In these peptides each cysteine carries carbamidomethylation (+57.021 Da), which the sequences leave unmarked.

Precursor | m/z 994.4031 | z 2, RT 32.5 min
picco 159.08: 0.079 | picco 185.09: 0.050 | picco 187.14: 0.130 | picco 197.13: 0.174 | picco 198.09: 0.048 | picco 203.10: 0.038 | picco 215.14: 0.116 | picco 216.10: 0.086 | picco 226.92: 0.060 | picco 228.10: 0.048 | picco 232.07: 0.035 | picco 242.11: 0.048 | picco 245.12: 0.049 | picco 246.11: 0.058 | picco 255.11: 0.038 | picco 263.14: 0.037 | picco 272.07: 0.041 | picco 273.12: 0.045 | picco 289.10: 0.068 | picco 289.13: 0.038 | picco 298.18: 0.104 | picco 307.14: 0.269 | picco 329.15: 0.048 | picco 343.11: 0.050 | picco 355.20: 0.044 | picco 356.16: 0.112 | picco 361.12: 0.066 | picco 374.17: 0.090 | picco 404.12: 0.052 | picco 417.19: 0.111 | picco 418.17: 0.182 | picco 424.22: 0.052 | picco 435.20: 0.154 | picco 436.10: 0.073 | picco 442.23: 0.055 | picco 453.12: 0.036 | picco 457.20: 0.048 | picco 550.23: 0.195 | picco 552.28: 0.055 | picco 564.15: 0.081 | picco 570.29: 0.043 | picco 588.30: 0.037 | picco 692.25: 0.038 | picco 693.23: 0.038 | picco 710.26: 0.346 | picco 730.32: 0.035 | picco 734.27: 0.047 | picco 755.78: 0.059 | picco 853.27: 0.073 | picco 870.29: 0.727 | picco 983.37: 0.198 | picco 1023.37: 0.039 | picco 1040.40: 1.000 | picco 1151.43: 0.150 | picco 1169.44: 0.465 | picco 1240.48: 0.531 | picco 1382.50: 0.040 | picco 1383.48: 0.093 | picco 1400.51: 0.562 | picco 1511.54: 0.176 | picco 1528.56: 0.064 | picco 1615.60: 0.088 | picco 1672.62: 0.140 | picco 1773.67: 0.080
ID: LTTGSQCAEGLCCDQCK (confident)
Formula: C75H126N24O31S4
Neutral mass: 1986.792 Da
Order taken from the database: L1-T2, C16-K17
Fragment annotation: [(307.14, "y2 +CK"), (435.20, "y3 +Q"), (550.23, "y4 +D"), (710.26, "y5 +C"), (870.29, "y6 +C"), (983.37, "y7 +L"), (1040.40, "y8 +G"), (1169.44, "y9 +E"), (1240.48, "y10 +A"), (1400.51, "y11 +C"), (1528.56, "y12 +Q"), (1615.60, "y13 +S"), (1672.62, "y14 +G"), (1773.67, "y15 +T"), (215.14, "b2 +LT"), (588.30, "b6"), (289.13, "y2-H2O"), (417.19, "y3-H2O"), (418.17, "y3-NH3"), (692.25, "y5-H2O"), (693.23, "y5-NH3"), (853.27, "y6-NH3"), (1023.37, "y8-NH3"), (1151.43, "y9-H2O"), (1382.50, "y11-H2O"), (1383.48, "y11-NH3"), (1511.54, "y12-NH3"), (755.78, "y12-H2O(2+)"), (197.13, "b2-H2O"), (298.18, "b3-H2O"), (355.20, "b4-H2O"), (442.23, "b5-H2O"), (570.29, "b6-H2O"), (730.32, "b7-H2O"), (187.14, "a2"), (159.08, "int TG"), (185.09, "int TT-H2O"), (198.09, "int SQ-H2O"), (203.10, "int TT"), (216.10, "int SQ"), (228.10, "int TGS-H2O"), (232.07, "int CA"), (246.11, "int TGS"), (255.11, "int GSQ-H2O"), (273.12, "int GSQ"), (289.10, "int QC"), (343.11, "int CAE-H2O"), (361.12, "int CAE"), (374.17, "int TGSQ"), (404.12, "int CDQ"), (436.10, "int CCD"), (564.15, "int CCDQ")]

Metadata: Proteins were proteolysed with trypsin. The instrument in this experiment was Orbitrap Exploris 480; ions were fragmented by HCD.